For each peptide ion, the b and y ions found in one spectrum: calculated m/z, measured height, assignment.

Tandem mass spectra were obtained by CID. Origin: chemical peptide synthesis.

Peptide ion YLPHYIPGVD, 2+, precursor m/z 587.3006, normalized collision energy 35
[233.113, 2] y2;
[277.155, 3] b2;
[290.135, 1] y3;
[387.187, 77] y4;
[442.737, 1] b7²⁺;
[449.227, 1] y8²⁺;
[500.271, 3] y5;
[511.266, 3] b4;
[520.782, 100] b9²⁺;
[674.330, 3] b5;
[787.414, 72] b6;
[884.466, 2] b7;
[897.446, 10] y8;
[941.488, 3] b8;
[1040.556, 3] b9

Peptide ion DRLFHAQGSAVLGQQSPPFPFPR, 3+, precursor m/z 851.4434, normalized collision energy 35
[272.135, 11] b2;
[332.184, 1] y5²⁺;
[335.177, 1] b5²⁺;
[385.219, 1] b3;
[419.240, 2] y3;
[429.237, 26] y7²⁺;
[434.725, 2] b7²⁺;
[463.236, 2] b8²⁺;
[472.753, 2] y8²⁺;
[506.752, 7] b9²⁺;
[516.293, 55] y4;
[532.288, 5] b4;
[542.270, 17] b10²⁺;
[591.804, 57] b11²⁺;
[629.322, 6] y11²⁺;
[648.346, 44] b12²⁺;
[663.361, 9] y5;
[669.347, 12] b5;
[676.857, 15] b13²⁺;
[685.864, 11] y12²⁺;
[735.399, 7] y13²⁺;
[740.384, 32] b6;
[760.414, 29] y6;
[770.917, 4] y14²⁺;
[804.916, 100] b15²⁺;
[814.433, 15] y15²⁺;
[842.944, 39] y16²⁺;
[857.467, 56] y7;
[868.442, 7] b7;
[896.958, 3] b17²⁺;
[906.973, 5] y17²⁺;
[925.464, 2] b8;
[942.492, 4] y18²⁺;
[944.499, 50] y8;
[945.484, 29] b18²⁺;
[1011.021, 12] y19²⁺;
[1012.496, 4] b9;
[1019.019, 87] b19²⁺;
[1067.545, 7] b20²⁺;
[1072.557, 20] y9;
[1083.533, 12] b10;
[1084.555, 10] y20²⁺;
[1141.097, 59] y21²⁺;
[1182.601, 16] b11;
[1189.606, 9] b22²⁺;
[1200.616, 9] y10;
[1257.637, 32] y11;
[1295.686, 10] b12;
[1352.707, 7] b13;
[1370.722, 11] y12;
[1469.790, 2] y13;
[1480.766, 5] b14;
[1608.824, 1] b15;
[1684.881, 1] y16;
[1695.856, 5] b16

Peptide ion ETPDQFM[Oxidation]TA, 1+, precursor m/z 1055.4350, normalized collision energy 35
[485.206, 3] y4;
[571.236, 3] b5;
[613.265, 3] y5;
[718.304, 10] b6;
[825.345, 100] y7;
[865.340, 10] b7;
[966.387, 13] b8

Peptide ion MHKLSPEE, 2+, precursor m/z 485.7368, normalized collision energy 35
[148.060, 8] y1;
[269.107, 74] b2;
[277.103, 3] y2;
[299.163, 1] b5²⁺;
[347.689, 2] b6²⁺;
[374.156, 60] y3;
[397.202, 9] b3;
[412.210, 77] b7²⁺;
[420.217, 93] y7²⁺;
[461.188, 18] y4;
[510.286, 15] b4;
[574.272, 6] y5;
[597.318, 39] b5;
[694.370, 3] b6;
[702.367, 100] y6;
[823.413, 15] b7;
[839.426, 32] y7

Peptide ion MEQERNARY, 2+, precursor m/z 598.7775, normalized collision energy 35
[182.081, 2] y1;
[261.090, 12] b2;
[338.182, 7] y2;
[340.185, 49] y5²⁺;
[389.149, 7] b3;
[404.707, 3] y6²⁺;
[409.219, 13] y3;
[430.190, 4] b7²⁺;
[468.736, 100] y7²⁺;
[508.241, 94] b8²⁺;
[523.262, 27] y4;
[533.257, 3] y8²⁺;
[674.293, 11] b5;
[679.363, 8] y5;
[788.336, 10] b6;
[859.373, 16] b7